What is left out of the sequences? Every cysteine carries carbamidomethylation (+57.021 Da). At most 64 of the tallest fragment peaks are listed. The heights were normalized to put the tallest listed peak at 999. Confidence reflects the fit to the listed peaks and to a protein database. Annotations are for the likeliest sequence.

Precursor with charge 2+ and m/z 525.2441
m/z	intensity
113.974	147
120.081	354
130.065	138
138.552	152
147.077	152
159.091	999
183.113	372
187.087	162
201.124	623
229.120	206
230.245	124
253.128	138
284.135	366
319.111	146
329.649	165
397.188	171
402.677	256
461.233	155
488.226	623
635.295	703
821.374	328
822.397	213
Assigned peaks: 120.08 imm F, 147.08 y(1), 159.09 imm W, 201.12 a(2), 229.12 b(2), 284.14 y(2), 397.19 b(3)-H2O, 402.68 y(6)-NH3²⁺, 488.23 y(4), 635.30 y(5), 821.37 y(6)
Top candidate: EVWFGFHQ
Match confidence: confident
Alternative assignments: -
PTMs: none
Calculated mass: 1048.4767 Da
Precursor mass error: -2.9 ppm
Intensity explained: 71%
Cleavages seen: 5 of 7
Neutral mass: 1048.474 Da
Order taken from the database: E1-V2, G5-F6

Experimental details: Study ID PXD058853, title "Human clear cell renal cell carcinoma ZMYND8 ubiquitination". Sampled organism(s): Homo sapiens. Recorded for this sample: strain: HEK293T; material: cell lysate immunoprecipitate; genotype: overexpression of tagged ZMYND8, ubiquitin and SPOP. The protein sample was treated with trypsin for digestion. The mass spectrometer used for acquisition was LTQ Orbitrap Elite. The peak lists were processed by MaxQuant, which moves fragments of known charge to their 1+ m/z.